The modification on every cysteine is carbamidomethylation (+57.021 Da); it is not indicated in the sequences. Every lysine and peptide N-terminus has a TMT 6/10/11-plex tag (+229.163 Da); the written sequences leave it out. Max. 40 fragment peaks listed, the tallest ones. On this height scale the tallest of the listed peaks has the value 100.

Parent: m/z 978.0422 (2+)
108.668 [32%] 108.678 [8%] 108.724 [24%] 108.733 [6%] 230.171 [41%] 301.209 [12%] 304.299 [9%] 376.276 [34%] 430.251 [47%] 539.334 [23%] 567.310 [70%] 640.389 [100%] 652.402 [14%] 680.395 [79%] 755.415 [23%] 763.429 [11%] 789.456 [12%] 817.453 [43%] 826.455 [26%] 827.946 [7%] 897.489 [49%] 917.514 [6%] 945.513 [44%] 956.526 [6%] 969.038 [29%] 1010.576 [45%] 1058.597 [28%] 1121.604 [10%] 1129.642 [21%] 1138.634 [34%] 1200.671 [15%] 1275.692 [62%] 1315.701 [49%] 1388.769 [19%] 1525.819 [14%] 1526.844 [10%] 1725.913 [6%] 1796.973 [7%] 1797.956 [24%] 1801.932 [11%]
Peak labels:
230.171,tag ion
301.209,b1+
376.276,y1+
430.251,b2+
567.310,b3+
640.389,y3+
652.402,a4+
680.395,b4+
755.415,y4+
763.429,y11++
789.456,a5+
817.453,b5+
826.455,y5+
827.946,y12++
897.489,y6+
917.514,a6+
945.513,b6+
969.038,parent-H2O++
1010.576,y7+
1058.597,b7+
1121.604,y8-NH3+
1129.642,b8+
1138.634,y8+
1200.671,b9+
1275.692,y9+
1315.701,b10+
1388.769,y10+
Proposed peptide: AQ(deam)HLHQLAADTYK (confidence 0.99)
Modified residues: deamidation on Q2; Formula: C82[13C]8H141N21[15N]2O25; Calculated mass: 1954.0678 Da; Precursor mass error: +1.0 ppm; Explained intensity: 84%; Backbone bonds with an ion: 11 of 12; Protein's organism: Rattus norvegicus; Observed mass: 1954.070 Da

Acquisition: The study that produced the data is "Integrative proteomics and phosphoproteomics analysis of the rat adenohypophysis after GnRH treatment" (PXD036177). The origin of the sample is Rattus norvegicus. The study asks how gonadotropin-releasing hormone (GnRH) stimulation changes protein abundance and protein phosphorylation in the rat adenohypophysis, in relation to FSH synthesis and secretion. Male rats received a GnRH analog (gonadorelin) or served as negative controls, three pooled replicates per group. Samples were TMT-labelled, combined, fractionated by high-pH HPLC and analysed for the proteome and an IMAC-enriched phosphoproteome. Sample details: material: adenohypophysis; multiplexed conditions: negative control and GnRH (gonadorelin) treated. For digestion, trypsin was used. Mass spectrometer: Q Exactive HF. Fragmentation method: HCD.